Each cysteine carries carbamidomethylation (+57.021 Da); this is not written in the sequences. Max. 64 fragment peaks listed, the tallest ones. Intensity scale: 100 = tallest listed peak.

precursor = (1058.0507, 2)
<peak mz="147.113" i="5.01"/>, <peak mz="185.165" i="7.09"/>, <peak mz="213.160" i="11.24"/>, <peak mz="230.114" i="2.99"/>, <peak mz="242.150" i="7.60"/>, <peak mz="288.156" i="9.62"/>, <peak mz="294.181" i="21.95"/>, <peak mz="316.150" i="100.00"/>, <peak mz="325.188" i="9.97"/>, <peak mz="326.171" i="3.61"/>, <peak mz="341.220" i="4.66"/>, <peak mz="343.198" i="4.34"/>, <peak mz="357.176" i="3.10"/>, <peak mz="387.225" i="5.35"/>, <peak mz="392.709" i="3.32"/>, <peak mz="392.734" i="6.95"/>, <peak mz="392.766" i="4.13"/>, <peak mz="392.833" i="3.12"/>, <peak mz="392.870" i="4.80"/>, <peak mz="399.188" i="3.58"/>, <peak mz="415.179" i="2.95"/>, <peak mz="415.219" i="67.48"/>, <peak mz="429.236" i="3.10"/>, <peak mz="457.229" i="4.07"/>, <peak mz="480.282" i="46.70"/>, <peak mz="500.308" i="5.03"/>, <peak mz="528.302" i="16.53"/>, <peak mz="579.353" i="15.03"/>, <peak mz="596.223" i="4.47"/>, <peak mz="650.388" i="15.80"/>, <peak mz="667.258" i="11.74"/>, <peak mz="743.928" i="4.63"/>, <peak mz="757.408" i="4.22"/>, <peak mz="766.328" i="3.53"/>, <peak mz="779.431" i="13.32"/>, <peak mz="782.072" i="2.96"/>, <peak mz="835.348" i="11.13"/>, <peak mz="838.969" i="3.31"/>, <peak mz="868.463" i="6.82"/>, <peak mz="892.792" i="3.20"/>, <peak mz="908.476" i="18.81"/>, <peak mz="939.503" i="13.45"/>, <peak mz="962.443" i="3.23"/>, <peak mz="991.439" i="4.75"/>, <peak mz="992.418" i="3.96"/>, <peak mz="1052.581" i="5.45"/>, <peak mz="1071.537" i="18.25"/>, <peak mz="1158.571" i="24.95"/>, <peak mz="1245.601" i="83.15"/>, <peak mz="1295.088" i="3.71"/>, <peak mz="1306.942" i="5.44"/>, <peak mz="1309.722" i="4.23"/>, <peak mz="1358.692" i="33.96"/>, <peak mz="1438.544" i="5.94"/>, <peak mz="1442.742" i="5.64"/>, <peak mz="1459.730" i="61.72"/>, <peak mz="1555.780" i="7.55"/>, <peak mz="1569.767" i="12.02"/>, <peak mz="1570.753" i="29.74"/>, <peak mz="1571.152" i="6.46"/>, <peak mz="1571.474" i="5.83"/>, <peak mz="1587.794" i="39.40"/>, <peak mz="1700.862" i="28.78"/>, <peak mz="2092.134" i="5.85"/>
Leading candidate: SDIVIQTLSSYEEAVSVFK, probability 99%
PTMs: none | Theoretical neutral mass: 2114.0783 Da | Share of listed intensity explained: 80% | Bonds covered: 15 of 18 | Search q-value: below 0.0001 | Source protein: Cyclic nucleotide-binding domain protein (FUT82_04460, A0A0B7GSZ0) | Measured neutral mass: 2114.087 Da
Fragment matches:
147.113	y1
185.165	internal IV-CO
213.160	internal IV
230.114	internal QT
242.150	internal IQ
288.156	a3
294.181	y2
316.150	b3
325.188	internal IQT-H2O
341.220	internal VIQ
343.198	internal IQT
387.225	a4
415.219	b4
480.282	y4
500.308	a5
528.302	b5
579.353	y5
650.388	y6
757.408	b7
779.431	y7
908.476	y8
1071.537	y9
1158.571	y10
1245.601	y11
1358.692	y12
1459.730	y13
1569.767	y14-H2O
1570.753	y14-NH3
1587.794	y14
1700.862	y15

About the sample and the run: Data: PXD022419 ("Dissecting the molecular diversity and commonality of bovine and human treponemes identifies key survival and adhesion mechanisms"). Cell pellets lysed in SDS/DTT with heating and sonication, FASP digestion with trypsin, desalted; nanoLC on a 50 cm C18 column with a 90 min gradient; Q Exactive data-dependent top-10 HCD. Recorded for this sample: organism: Treponema phagedenis; material: cell pellet. The proteins underwent trypsin digestion. Data acquired on Q Exactive.